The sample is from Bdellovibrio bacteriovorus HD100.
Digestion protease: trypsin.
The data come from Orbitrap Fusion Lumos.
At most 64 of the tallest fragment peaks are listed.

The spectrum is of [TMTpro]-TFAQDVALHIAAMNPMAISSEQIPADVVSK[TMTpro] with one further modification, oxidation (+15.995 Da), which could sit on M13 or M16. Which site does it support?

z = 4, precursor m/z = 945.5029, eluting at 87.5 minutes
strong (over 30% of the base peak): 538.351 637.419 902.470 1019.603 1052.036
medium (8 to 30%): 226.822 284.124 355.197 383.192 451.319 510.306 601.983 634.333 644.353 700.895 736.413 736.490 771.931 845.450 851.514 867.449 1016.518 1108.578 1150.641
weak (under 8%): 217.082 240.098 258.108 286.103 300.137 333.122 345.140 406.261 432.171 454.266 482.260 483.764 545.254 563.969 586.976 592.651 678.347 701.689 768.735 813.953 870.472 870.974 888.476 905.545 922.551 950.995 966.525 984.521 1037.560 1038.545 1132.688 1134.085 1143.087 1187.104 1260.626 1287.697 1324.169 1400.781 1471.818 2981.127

The residue carrying it is M13: [TMTpro]-TFAQDVALHIAAM[Oxidation]NPMAISSEQIPADVVSK[TMTpro]. Ion(s) b(13) 2+ at 845.450, b(14) 2+ at 902.470 and b(15) 2+ at 950.995: match for M13, no match for M16.

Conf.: 99%
Assigned peaks: int(SE) = 217.082, int(EQ-H2O) = 240.098, int(EQ) = 258.108, int(PAD) = 284.124, int(PMA) = 300.137, int(AM[Oxidation]N) = 333.122, int(SEQ) = 345.140, int(PADV) = 383.192, b(1) = 406.261, int(SSEQ) = 432.171, y(1) = 451.319, int(PADVV) = 482.260, y(7) 2+ = 510.306, y(2) = 538.351, y(3) = 637.419, b(9) 2+ = 644.353, b(10) 2+ = 700.895, b(11) 2+ = 736.413, y(4) = 736.490, b(12) 2+ = 771.931, b(13) 2+ = 845.450, y(5) = 851.514, b(5) = 867.449, b(14) 2+ = 902.470, y(6) = 922.551, b(15) 2+ = 950.995, b(6) = 966.525, b(16) 2+ = 1016.518, y(7) = 1019.603, b(7) = 1037.560, b(17) 2+ = 1052.036, b(18) 2+ = 1108.578, y(8) = 1132.688, b(19)-H2O 2+ = 1143.087, b(8) = 1150.641, b(20)-NH3 2+ = 1187.104, b(9) = 1287.697, b(22) 2+ = 1324.169, b(10) = 1400.781, b(11) = 1471.818